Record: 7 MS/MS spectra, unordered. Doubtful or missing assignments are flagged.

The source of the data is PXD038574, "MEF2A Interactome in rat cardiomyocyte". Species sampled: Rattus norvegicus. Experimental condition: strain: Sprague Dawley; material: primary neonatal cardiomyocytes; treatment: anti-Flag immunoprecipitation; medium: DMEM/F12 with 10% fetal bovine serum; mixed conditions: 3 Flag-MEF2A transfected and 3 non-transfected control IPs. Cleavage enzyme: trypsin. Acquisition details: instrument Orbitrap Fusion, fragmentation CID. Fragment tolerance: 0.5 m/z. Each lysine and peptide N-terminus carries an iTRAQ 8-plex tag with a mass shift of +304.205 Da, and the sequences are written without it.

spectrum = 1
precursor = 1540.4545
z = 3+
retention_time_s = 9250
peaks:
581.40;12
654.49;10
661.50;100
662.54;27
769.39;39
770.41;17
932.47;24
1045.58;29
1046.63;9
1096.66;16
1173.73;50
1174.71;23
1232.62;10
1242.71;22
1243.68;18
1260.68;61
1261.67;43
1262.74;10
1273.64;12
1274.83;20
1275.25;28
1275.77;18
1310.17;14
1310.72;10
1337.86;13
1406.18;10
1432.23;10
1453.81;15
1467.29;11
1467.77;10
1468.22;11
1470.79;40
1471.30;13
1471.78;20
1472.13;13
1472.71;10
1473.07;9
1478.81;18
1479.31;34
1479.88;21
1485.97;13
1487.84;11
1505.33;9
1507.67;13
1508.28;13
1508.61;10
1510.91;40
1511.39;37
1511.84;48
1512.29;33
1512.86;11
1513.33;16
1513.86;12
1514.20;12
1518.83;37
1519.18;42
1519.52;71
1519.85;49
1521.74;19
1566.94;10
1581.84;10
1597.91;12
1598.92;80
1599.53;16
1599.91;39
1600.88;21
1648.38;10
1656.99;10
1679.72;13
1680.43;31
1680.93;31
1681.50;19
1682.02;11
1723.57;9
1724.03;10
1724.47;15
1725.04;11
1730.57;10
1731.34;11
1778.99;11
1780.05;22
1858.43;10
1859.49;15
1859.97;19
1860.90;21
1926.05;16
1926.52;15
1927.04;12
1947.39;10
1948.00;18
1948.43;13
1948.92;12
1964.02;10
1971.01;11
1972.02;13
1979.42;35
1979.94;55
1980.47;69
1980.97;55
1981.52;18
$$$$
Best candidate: GYEDYLQSPLQPLM(ox)DN(deam)LESQTYEVFEKDPIK, low; GYEDYLQSPLQ(deam)PLM(ox)DNLESQTYEVFEKDPIK, very low; GYEDYLQSPLQPLM(ox)DNLESQ(deam)TYEVFEKDPIK, very low; GYEDYLQSPLQPLM(ox)DNLESQTYEVFEKDPIK with an M+1 precursor, very low
Interpreted peaks for the first candidate: 661.50 y3; 1337.86 y6; 1096.66 y13^2; 1275.25 y16^2; 1406.18 y18^2; 1511.39 y20^2; 1680.43 y23^2; 1724.03 y24^2; 1926.05 y27^2; 654.49 b3; 769.39 b4; 932.47 b5; 1045.58 b6; 1173.73 b7; 1260.68 b8; 1470.79 b10; 1598.92 b11; 1519.18 b23^2; 1979.94 b28^2; 1581.84 b11-NH3; 1971.01 b28-H2O^2; 1232.62 a8; 1453.81 b10-NH3 or y19-H2O^2; 662.54 y3 isotope; 770.41 b4 isotope; 1046.63 b6 isotope; 1174.71 b7 isotope; 1261.67 b8 isotope

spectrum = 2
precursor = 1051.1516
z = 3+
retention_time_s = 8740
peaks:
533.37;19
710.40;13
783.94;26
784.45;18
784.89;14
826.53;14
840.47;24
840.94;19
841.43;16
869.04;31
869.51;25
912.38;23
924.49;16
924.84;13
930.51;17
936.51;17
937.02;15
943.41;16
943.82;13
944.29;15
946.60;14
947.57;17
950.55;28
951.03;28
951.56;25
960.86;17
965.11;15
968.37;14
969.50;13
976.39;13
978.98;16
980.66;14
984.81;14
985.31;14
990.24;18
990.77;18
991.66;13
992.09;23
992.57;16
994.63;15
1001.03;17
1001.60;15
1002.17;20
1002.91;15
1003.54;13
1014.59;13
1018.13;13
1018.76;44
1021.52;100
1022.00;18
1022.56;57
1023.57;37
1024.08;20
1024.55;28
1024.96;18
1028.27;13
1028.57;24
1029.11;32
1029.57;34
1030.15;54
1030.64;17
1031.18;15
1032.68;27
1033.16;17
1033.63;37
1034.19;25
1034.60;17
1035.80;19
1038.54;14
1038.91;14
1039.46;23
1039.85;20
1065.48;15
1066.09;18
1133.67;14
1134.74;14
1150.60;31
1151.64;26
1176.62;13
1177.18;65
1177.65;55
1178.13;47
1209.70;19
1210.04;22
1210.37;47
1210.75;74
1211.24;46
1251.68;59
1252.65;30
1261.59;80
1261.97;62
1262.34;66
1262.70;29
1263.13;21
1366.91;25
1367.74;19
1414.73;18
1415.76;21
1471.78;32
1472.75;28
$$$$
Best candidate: LDWSHNFTNM(ox)LGYTEPQFTELMR with an M+1 precursor, low; LDWSHNFTN(deam)M(ox)LGYTEPQFTELMR, very low; LDWSHN(deam)FTNM(ox)LGYTEPQFTELMR, very low
Interpreted peaks for the first candidate: 924.49 y7; 1021.52 y8; 1150.60 y9; 1251.68 y10; 1414.73 y11; 1471.78 y12; 533.37 b2; 943.41 b5; 840.47 b11^2; 869.04 b12^2; 950.55 b13^2; 1001.03 b14^2; 1065.48 b15^2; 783.94 b10^2 or y13-H2O^2; 1151.64 y9 isotope; 1252.65 y10 isotope; 1472.75 y12 isotope

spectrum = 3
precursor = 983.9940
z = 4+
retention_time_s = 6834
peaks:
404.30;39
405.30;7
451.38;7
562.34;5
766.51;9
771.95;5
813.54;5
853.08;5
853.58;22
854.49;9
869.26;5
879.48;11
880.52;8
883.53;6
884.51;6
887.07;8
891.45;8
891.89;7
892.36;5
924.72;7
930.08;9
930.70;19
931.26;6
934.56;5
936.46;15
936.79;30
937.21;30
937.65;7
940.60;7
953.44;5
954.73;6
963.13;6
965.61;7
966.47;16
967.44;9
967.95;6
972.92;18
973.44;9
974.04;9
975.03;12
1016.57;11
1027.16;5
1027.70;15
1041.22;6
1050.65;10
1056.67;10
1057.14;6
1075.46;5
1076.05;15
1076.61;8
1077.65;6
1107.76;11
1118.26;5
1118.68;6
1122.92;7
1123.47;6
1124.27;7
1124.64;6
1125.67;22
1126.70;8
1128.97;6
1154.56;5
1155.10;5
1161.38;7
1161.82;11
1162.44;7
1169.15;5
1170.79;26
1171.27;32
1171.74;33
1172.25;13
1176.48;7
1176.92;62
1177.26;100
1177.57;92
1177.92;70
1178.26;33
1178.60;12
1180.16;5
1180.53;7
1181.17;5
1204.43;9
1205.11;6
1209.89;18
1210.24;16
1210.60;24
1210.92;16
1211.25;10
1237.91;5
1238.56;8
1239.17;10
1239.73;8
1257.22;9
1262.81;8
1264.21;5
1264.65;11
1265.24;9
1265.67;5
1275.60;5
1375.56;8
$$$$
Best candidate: VPLVAPEDLRDDVIENAPTAHTEEYSGEEK with an M+1 precursor, high; VPLVAPEDLRDDVIEN(deam)APTAHTEEYSGEEK, very low
Bonds covered: 12 of 29 | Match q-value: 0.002
Interpreted peaks for the first candidate: 451.38 y1; 766.51 y4; 1016.57 y6; 1375.56 y9; 891.45 y13^2; 1154.56 y18^2; 936.79 y22^3; 1177.26 y29^3; 404.30 b1; 1125.67 b8; 1076.05 b17^2; 1124.64 b18^2; 1210.60 b20^2; 887.07 b22^3; 930.08 b23^3; 562.34 y2-H2O; 405.30 b1 isotope; 1126.70 b8 isotope

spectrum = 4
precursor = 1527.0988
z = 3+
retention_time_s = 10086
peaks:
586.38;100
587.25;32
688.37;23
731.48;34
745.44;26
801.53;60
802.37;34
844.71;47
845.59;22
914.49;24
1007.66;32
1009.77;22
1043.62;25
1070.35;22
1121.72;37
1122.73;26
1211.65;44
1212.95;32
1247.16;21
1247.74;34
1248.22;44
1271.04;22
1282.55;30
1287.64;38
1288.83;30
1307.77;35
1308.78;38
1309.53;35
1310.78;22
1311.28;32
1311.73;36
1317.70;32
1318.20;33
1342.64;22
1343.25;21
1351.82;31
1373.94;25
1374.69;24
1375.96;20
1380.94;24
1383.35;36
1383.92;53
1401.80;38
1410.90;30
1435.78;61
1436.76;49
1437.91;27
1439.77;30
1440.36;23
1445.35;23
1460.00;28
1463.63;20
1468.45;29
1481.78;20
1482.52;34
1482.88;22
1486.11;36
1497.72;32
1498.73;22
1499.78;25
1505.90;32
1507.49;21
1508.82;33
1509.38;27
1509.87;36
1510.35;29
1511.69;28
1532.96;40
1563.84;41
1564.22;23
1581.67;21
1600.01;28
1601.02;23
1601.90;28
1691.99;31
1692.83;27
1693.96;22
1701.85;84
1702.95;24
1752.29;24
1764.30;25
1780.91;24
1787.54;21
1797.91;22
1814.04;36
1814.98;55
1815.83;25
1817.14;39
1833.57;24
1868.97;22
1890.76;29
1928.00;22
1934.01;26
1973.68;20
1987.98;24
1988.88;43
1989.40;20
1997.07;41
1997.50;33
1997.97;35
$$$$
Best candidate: QGQIIYNWQGAQSTQDEVAASAILTAQ(deam)LDEELGGTPVQSR with an M+1 precursor, very low; QGQIIYNWQGAQ(deam)STQDEVAASAILTAQ(deam)LDEELGGTPVQSR, very low; QGQIIYNWQGAQSTQ(deam)DEVAASAILTAQ(deam)LDEELGGTPVQSR, very low; QGQIIYNWQGAQSTQ(deam)DEVAASAILTAQLDEELGGTPVQSR with an M+1 precursor, very low
Interpreted peaks for the first candidate: 586.38 y5; 801.53 y8; 914.49 y9; 1043.62 y10; 1287.64 y12; 1701.85 y16; 1814.98 y17; 1928.00 y18; 731.48 b4; 1007.66 b6; 1121.72 b7; 1307.77 b8; 1435.78 b9; 1563.84 b11; 1691.99 b12; 1247.16 b20^2; 1997.07 b35^2; 1511.69 y14-H2O; 1797.91 y17-NH3; 1373.94 b23-H2O^2; 1987.98 b35-H2O^2; 587.25 y5 isotope; 802.37 y8 isotope; 1122.73 b7 isotope; 1288.83 y12 isotope; 1436.76 b9 isotope; 1692.83 b12 isotope; 1702.95 y16 isotope; 1815.83 y17 isotope

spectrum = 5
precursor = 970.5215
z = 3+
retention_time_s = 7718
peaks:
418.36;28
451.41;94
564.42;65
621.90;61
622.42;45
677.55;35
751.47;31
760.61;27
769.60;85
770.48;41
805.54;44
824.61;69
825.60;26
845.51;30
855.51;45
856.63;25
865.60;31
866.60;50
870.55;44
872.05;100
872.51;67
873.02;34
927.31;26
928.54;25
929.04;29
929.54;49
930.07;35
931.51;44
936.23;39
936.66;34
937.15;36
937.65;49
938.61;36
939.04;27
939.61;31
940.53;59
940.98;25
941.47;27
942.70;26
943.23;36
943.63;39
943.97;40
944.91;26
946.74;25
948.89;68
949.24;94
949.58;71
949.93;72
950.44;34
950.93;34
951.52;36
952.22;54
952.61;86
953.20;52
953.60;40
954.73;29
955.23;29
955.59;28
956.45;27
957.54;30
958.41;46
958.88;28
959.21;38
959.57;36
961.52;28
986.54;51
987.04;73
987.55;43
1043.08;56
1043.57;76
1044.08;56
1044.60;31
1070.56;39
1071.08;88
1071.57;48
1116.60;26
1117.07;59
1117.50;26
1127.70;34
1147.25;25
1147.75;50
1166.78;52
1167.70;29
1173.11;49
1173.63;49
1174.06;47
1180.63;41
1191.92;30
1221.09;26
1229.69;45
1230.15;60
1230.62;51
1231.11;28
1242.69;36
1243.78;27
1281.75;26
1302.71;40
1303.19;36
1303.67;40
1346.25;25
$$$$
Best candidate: IITHPNFN(deam)GNTLDNDIM(ox)LIK with an M+1 precursor, low; IITHPNFN(deam)GN(deam)TLDNDIM(ox)LIK, very low; IITHPN(deam)FN(deam)GNTLDNDIM(ox)LIK, very low
Interpreted peaks for the first candidate: 451.41 y1; 564.42 y2; 677.55 y3; 824.61 y4; 937.65 y5; 1166.78 y7; 1281.75 y8; 805.54 y11^2; 1070.56 y16^2; 418.36 b1; 769.60 b4; 866.60 b5; 1127.70 b7; 1242.69 b8; 872.05 b13^2; 929.04 b14^2; 986.54 b15^2; 1043.08 b16^2; 1116.60 b17^2; 1173.11 b18^2; 1229.69 b19^2; 770.48 b4 isotope; 825.60 y4 isotope; 938.61 y5 isotope; 1167.70 y7 isotope; 1243.78 b8 isotope

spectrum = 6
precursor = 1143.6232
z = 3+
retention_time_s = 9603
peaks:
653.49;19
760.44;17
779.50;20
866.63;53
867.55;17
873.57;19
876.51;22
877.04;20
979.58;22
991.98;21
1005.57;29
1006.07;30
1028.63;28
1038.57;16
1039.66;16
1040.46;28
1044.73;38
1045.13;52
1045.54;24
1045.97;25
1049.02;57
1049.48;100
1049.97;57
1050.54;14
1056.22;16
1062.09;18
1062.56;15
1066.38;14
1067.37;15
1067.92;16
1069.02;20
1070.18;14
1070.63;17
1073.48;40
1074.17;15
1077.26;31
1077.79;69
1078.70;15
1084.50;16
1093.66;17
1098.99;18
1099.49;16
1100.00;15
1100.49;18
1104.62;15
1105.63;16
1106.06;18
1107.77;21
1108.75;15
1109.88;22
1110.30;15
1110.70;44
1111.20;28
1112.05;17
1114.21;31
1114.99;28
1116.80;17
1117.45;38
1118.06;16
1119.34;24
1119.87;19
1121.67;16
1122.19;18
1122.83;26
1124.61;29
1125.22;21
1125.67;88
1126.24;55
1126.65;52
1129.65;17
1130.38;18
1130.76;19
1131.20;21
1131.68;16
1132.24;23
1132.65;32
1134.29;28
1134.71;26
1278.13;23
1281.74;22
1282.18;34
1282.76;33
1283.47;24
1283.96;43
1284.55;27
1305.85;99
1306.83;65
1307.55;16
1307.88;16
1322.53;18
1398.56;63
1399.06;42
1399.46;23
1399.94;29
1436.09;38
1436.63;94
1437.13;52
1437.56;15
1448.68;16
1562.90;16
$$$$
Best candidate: NLEVLNFFNN(deam)QIEELPTQISSLQK with an M+1 precursor, very low; NLEVLNFFN(deam)NQIEELPTQISSLQK with an M+1 precursor, very low; NLEVLNFFN(deam)N(deam)QIEELPTQISSLQK, very low; NLEVLNFFNN(deam)Q(deam)IEELPTQISSLQK, very low
Interpreted peaks for the first candidate: 779.50 y4; 866.63 y5; 979.58 y6; 1107.77 y7; 1305.85 y9; 1074.17 y16^2; 760.44 b4; 873.57 b5; 1134.71 b7; 876.51 b12^2; 1005.57 b14^2; 1062.09 b15^2; 1110.70 b16^2; 1281.74 b8 or b19^2; 867.55 y5 isotope; 1108.75 y7 isotope; 1306.83 y9 isotope

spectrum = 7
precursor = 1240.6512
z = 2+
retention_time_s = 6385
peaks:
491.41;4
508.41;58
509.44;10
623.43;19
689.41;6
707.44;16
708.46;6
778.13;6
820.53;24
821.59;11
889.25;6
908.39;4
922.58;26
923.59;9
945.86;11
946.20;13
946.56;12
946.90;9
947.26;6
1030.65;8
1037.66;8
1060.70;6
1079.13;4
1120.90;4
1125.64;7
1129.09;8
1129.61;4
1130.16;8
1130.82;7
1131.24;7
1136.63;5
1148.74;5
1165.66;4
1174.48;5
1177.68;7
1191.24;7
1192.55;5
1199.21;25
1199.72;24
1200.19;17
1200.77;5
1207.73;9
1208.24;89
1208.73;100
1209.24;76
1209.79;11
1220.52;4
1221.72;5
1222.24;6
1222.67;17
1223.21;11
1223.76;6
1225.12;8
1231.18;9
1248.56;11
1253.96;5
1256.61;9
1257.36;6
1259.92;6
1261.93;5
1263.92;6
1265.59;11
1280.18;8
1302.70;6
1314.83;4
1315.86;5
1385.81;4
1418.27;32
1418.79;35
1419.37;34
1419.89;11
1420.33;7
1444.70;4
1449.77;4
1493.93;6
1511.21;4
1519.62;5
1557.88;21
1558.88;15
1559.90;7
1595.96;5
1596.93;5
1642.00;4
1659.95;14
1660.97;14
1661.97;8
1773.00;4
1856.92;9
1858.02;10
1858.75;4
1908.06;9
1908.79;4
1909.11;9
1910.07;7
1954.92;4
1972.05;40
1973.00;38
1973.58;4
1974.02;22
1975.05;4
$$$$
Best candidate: SVSELPIM(ox)HQDWLN(deam)GK with an M+1 precursor, high
Bonds covered: 9 of 15
Interpreted peaks: 508.41 y2; 623.43 y3; 922.58 y5; 1037.66 y6; 1165.66 y7; 1302.70 y8; 1449.77 y9; 1659.95 y11; 1773.00 y12; 707.44 b4; 820.53 b5; 1030.65 b7; 1177.68 b8; 1314.83 b9; 1557.88 b11; 1856.92 b13; 1972.05 b14; 1148.74 y7-NH3; 1642.00 y11-H2O; 689.41 b4-H2O; 1954.92 b14-NH3; 1231.18 precursor-H2O^2; 509.44 y2 isotope; 708.46 b4 isotope; 821.59 b5 isotope; 923.59 y5 isotope; 1558.88 b11 isotope; 1660.97 y11 isotope; 1858.02 b13 isotope; 1973.00 b14 isotope